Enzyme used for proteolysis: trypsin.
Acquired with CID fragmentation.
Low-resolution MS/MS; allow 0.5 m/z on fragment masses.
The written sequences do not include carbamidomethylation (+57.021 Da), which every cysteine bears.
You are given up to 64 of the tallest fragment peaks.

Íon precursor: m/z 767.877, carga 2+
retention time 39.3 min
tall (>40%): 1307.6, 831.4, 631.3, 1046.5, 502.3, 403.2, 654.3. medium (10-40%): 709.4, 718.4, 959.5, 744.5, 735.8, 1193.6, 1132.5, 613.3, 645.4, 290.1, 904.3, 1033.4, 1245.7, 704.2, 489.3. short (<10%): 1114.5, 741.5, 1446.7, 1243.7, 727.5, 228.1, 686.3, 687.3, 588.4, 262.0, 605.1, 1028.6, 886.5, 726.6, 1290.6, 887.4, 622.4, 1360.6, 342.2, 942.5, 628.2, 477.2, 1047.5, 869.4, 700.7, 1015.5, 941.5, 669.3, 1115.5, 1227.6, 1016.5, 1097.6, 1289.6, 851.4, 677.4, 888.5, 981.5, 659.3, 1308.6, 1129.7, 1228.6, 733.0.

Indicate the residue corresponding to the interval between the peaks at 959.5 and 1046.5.
The distance between the peaks is 87.0, which fits the residue mass of serine (S), 87.0.

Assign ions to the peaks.
290.1,y2 +DR
403.2,y3 +L
502.3,y4 +V
631.3,y5 +E
744.5,y6 +I
831.4,y7 +S
959.5,y8 +Q
1046.5,y9 +S
1193.6,y10 +M[Oxidation]
1307.6,y11 +N
654.3,y11++
718.4,y12++ +Q
228.1,b2 +VQ
342.2,b3 +N
489.3,b4 +M[Oxidation]
704.2,b6 +SQ
904.3,b8 +SI
1033.4,b9 +E
1132.5,b10 +V
1245.7,b11 +L
1360.6,b12 +D
613.3,y5-H2O
941.5,y8-H2O
942.5,y8-NH3
1028.6,y9-H2O
588.4,y10-H2O++
1289.6,y11-H2O
1290.6,y11-NH3
645.4,y11-H2O++
709.4,y12-H2O++
686.3,b6-H2O
886.5,b8-H2O
1015.5,b9-H2O
1114.5,b10-H2O
1227.6,b11-H2O
1047.5,y9 iso1
1308.6,y11 iso1

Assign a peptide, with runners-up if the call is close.
VQNM[Oxidation]SQSIEVLDR, probability 99%